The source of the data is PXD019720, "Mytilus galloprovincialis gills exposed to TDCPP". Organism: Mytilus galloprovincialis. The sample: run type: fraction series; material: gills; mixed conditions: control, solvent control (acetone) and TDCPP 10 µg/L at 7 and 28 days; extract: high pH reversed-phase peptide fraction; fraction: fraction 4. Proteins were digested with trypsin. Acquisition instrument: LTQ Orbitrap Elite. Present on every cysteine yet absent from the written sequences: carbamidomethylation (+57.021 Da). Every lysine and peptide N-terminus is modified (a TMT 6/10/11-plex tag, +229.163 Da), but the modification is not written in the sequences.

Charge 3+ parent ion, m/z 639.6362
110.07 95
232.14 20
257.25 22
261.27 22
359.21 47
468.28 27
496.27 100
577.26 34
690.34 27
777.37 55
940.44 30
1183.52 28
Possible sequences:
  EHHTNEYSISEEGR (confidence 99%)
Modified residues: only the fixed ones; Monoisotopic mass: 1915.8863 Da; Bond coverage: 8 of 13
Fragment matches: [(496.27, "b2"), (110.07, "Imm-H"), (777.37, "y7"), (359.21, "b1"), (577.26, "y5"), (940.44, "y8"), (1183.52, "y10"), (690.34, "y6"), (468.28, "a2"), (232.14, "y2")]